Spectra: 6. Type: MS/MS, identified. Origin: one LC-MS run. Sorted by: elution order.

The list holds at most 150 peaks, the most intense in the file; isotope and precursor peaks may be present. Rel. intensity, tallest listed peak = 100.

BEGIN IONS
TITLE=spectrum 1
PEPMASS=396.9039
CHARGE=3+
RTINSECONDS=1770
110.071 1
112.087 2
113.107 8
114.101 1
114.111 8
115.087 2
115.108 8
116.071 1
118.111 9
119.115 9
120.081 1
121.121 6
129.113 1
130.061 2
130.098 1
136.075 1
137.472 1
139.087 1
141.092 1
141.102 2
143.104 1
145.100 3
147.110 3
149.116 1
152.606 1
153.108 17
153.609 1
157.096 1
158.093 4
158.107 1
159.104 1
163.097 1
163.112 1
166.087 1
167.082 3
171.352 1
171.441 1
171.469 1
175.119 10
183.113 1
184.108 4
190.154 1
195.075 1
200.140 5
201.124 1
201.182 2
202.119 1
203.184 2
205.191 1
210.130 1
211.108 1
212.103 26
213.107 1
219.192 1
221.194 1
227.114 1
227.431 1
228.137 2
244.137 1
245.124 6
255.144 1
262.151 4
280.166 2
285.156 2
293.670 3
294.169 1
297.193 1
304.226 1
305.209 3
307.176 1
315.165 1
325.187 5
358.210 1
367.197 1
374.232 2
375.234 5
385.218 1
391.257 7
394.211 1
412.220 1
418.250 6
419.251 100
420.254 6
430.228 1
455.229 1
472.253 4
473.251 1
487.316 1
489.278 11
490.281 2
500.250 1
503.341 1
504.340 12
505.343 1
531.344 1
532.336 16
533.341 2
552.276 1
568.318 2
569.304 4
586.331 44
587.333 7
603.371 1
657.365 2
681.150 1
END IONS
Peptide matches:
#1 [+304.2054]-NIAPNISR 0.99
Marked peaks: 175.12 y1+, 262.15 y2+, 375.23 y3+, 489.28 y4+, 586.33 y5+, 293.67 y5++, 657.37 y6+, 419.25 b1+, 532.34 b2+, 603.37 b3+, 158.09 y1-NH3+, 244.14 y2-H2O+, 245.12 y2-NH3+, 358.21 y3-NH3+, 472.25 y4-NH3+, 568.32 y5-H2O+, 569.30 y5-NH3+, 285.16 y5-NH3++, 391.26 a1+, 504.34 a2+, 183.11 internal IS-H2O, 184.11 internal PN-CO, 201.12 internal IS, 212.10 internal PN, 315.17 internal NIS, 325.19 internal PNI, 412.22 internal PNIS, 112.09 imm. R-NH3, 129.11 imm. R, 113.11 reporter ion, 114.10 reporter ion, 114.11 reporter ion, 115.11 reporter ion, 118.11 reporter ion, 119.12 reporter ion, 121.12 reporter ion, 213.11 internal PN iso1, 294.17 y5++ iso1, 420.25 b1+ iso1, 473.25 y4-NH3+ iso1, 490.28 y4+ iso1, 505.34 a2+ iso1, 533.34 b2+ iso1, 587.33 y5+ iso1

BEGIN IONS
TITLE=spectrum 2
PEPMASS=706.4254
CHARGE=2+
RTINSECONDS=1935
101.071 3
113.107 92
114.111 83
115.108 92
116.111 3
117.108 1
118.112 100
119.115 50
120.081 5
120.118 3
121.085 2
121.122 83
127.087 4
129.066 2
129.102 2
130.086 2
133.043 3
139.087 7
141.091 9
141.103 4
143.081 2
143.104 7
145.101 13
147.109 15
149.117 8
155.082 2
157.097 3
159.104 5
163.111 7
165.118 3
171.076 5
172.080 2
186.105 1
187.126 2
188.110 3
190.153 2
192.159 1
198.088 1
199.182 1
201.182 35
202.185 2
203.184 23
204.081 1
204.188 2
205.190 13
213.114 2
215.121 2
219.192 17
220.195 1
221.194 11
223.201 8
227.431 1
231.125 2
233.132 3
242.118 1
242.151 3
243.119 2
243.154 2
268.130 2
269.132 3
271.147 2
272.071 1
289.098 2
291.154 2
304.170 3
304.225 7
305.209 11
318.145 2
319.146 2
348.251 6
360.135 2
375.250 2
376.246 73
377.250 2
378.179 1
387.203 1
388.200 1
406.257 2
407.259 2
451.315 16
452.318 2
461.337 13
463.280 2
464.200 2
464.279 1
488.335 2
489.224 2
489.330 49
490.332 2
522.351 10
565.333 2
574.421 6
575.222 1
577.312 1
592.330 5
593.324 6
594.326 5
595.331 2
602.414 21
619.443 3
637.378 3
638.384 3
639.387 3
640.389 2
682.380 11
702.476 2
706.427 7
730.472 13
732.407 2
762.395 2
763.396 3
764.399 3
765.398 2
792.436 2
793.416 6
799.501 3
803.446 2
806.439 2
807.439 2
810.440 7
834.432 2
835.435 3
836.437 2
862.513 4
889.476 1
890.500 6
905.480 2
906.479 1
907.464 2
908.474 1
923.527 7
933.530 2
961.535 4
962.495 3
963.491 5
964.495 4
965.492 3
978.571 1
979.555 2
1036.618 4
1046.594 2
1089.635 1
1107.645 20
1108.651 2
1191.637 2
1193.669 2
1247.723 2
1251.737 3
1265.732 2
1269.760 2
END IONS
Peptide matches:
#1 [+304.2054]-ALIQC[+57.0215]AK[+304.2054] 0.99
Marked peaks: 451.32 y1+, 522.35 y2+, 682.38 y3+, 810.44 y4+, 923.53 y5+, 376.25 b1+, 489.33 b2+, 602.41 b3+, 730.47 b4+, 890.50 b5+, 961.54 b6+, 793.42 y4-NH3+, 348.25 a1+, 461.34 a2+, 574.42 a3+, 702.48 a4+, 706.43 prec++, 101.07 imm. Q, 133.04 imm. C(cam), 305.21 whole tag, 113.11 reporter ion, 114.11 reporter ion, 115.11 reporter ion, 116.11 reporter ion, 117.11 reporter ion, 118.11 reporter ion, 119.12 reporter ion, 120.12 reporter ion, 121.12 reporter ion, 377.25 b1+ iso1, 452.32 y1+ iso1, 490.33 b2+ iso1

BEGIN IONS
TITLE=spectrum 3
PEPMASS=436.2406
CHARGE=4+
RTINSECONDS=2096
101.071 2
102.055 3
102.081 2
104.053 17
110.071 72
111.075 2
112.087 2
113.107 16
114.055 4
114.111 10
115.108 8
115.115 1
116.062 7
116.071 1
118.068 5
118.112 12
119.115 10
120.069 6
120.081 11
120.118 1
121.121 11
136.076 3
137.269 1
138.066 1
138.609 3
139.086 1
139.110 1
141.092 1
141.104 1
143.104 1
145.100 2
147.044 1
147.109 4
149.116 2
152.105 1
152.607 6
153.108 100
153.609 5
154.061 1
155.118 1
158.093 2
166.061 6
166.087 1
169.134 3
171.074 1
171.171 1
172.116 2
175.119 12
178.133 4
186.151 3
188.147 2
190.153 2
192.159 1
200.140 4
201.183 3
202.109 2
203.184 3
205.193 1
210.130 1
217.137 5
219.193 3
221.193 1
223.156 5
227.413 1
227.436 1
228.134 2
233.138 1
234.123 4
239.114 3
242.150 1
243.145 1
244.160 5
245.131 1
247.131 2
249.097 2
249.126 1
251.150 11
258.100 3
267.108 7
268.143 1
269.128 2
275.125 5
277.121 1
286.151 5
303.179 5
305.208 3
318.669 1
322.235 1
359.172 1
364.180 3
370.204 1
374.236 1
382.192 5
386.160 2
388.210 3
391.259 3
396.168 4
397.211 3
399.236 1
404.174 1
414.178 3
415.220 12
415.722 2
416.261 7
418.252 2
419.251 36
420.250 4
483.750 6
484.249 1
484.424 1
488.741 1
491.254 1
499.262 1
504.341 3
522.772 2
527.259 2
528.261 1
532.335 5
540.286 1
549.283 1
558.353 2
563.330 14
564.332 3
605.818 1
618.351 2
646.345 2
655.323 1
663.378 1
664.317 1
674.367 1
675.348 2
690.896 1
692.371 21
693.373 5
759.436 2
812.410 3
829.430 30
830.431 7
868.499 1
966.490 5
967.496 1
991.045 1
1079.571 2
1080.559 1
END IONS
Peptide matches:
#1 [+304.2054]-NLMLHHEFLQR 0.99
Marked peaks: 175.12 y1+, 303.18 y2+, 416.26 y3+, 563.33 y4+, 692.37 y5+, 829.43 y6+, 415.22 y6++, 966.49 y7+, 483.75 y7++, 1079.57 y8+, 540.29 y8++, 605.82 y9++, 419.25 b1+, 532.34 b2+, 663.38 b3+, 158.09 y1-NH3+, 286.15 y2-NH3+, 399.24 y3-NH3+, 674.37 y5-H2O+, 675.35 y5-NH3+, 812.41 y6-NH3+, 646.35 b3-NH3+, 759.44 b4-NH3+, 391.26 a1+, 504.34 a2+, 217.14 internal LM-CO, 223.16 internal LH-CO, 239.11 internal HE-CO, 242.15 internal LQ, 245.13 internal LM, 247.13 internal HH-CO, 249.10 internal HE-H2O, 251.15 internal LH, 267.11 internal HE, 275.13 internal HH, 382.19 internal MLH, 388.21 internal LHH, 396.17 internal HEF-H2O, 414.18 internal HEF, 527.26 internal HEFL, 101.07 imm. Q, 102.06 imm. E, 104.05 imm. M, 110.07 imm. H, 112.09 imm. R-NH3, 113.11 reporter ion, 114.11 reporter ion, 115.11 reporter ion, 115.12 reporter ion, 118.11 reporter ion, 119.12 reporter ion, 120.12 reporter ion, 121.12 reporter ion, 111.08 imm. H iso1, 415.72 y6++ iso1, 484.25 y7++ iso1, 528.26 internal HEFL iso1, 564.33 y4+ iso1, 693.37 y5+ iso1, 830.43 y6+ iso1, 967.50 y7+ iso1

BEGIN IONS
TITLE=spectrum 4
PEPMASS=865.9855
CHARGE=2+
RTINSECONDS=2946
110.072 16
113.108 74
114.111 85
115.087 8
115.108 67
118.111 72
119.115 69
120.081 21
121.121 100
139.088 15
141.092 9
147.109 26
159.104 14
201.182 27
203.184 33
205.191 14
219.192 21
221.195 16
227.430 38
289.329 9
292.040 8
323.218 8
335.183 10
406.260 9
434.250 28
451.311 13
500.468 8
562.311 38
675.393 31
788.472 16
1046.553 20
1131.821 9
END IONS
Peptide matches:
#1 [+304.2054]-EQILEEFSK[+304.2054] 0.99
Marked peaks: 451.31 y1+, 434.25 b1+, 562.31 b2+, 675.39 b3+, 788.47 b4+, 1046.55 b6+, 406.26 a1+, 113.11 reporter ion, 114.11 reporter ion, 115.11 reporter ion, 118.11 reporter ion, 119.12 reporter ion, 121.12 reporter ion

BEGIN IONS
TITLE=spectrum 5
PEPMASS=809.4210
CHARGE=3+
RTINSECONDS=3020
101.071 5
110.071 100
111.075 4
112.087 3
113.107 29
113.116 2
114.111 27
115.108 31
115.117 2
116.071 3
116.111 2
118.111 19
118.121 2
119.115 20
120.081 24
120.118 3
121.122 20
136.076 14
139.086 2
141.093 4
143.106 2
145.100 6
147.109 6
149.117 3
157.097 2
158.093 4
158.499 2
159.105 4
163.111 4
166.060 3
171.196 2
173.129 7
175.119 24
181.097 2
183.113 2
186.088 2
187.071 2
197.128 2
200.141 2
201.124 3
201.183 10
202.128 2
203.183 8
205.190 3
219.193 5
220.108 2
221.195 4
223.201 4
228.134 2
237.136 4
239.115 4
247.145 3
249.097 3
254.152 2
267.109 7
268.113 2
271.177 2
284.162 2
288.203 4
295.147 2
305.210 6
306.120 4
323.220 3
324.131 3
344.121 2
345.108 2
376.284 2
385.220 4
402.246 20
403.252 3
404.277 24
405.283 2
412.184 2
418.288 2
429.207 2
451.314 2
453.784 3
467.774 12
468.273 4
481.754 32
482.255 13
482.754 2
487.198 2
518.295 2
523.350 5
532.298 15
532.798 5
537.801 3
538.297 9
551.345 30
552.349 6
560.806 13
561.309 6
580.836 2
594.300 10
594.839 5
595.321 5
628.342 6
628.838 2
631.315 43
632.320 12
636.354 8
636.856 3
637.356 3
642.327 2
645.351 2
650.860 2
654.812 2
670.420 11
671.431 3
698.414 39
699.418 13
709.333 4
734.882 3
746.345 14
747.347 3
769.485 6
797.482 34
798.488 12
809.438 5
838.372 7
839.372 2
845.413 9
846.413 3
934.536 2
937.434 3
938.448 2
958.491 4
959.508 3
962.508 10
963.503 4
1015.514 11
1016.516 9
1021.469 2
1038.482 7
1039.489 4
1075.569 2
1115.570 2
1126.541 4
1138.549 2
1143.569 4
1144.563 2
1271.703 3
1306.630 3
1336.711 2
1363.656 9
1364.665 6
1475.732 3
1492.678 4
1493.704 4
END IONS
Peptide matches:
#1 [+304.2054]-VFFVHEGYQGLVDGGDNIR 0.99
Marked peaks: 175.12 y1+, 288.20 y2+, 402.25 y3+, 631.32 y6+, 746.35 y7+, 845.41 y8+, 958.49 y9+, 1015.51 y10+, 1143.57 y11+, 1306.63 y12+, 1363.66 y13+, 1492.68 y14+, 404.28 b1+, 551.35 b2+, 698.41 b3+, 797.48 b4+, 934.54 b5+, 467.77 b5++, 532.30 b6++, 560.81 b7++, 642.33 b8++, 734.88 b10++, 158.09 y1-NH3+, 271.18 y2-NH3+, 385.22 y3-NH3+, 1126.54 y11-NH3+, 376.28 a1+, 523.35 a2+, 670.42 a3+, 769.49 a4+, 186.09 internal QG, 187.07 internal EG, 228.13 internal NI, 237.14 internal VH, 247.15 internal FV, 249.10 internal HE-H2O, 267.11 internal HE, 306.12 internal HEG-H2O, 324.13 internal HEG, 344.12 internal GGDN, 101.07 imm. Q, 110.07 imm. H, 112.09 imm. R-NH3, 136.08 imm. Y, 305.21 whole tag, 113.11 reporter ion, 113.12 reporter ion, 114.11 reporter ion, 115.11 reporter ion, 115.12 reporter ion, 116.11 reporter ion, 118.11 reporter ion, 118.12 reporter ion, 119.12 reporter ion, 120.12 reporter ion, 121.12 reporter ion, 111.08 imm. H iso1, 268.11 internal HE iso1, 403.25 y3+ iso1, 405.28 b1+ iso1, 468.27 b5++ iso1, 532.80 b6++ iso1, 552.35 b2+ iso1, 561.31 b7++ iso1, 632.32 y6+ iso1, 699.42 b3+ iso1, 747.35 y7+ iso1, 798.49 b4+ iso1, 846.41 y8+ iso1, 1016.52 y10+ iso1, 1144.56 y11+ iso1, 1364.67 y13+ iso1

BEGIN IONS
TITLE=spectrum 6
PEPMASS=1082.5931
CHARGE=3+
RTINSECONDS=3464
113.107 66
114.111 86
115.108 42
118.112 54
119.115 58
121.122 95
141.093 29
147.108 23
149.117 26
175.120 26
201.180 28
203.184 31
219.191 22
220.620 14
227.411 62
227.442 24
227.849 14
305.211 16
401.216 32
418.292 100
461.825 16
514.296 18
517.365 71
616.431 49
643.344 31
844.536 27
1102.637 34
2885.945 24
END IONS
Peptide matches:
#1 [+304.2054]-LVVLDEELEGISPDELK[+304.2054]DELPER 0.90
Marked peaks: 175.12 y1+, 401.22 y3+, 514.30 y4+, 643.34 y5+, 418.29 b1+, 517.37 b2+, 616.43 b3+, 844.54 b5+, 1102.64 b7+, 305.21 whole tag, 113.11 reporter ion, 114.11 reporter ion, 115.11 reporter ion, 118.11 reporter ion, 119.12 reporter ion, 121.12 reporter ion

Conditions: The sample is from Capra hircus. Recorded for this sample: strain: Anhui white goat; material: ovary; itraq mix: prepubertal and pubertal ovaries. Proteins were cut into peptides with trypsin. Data acquired on Q Exactive HF.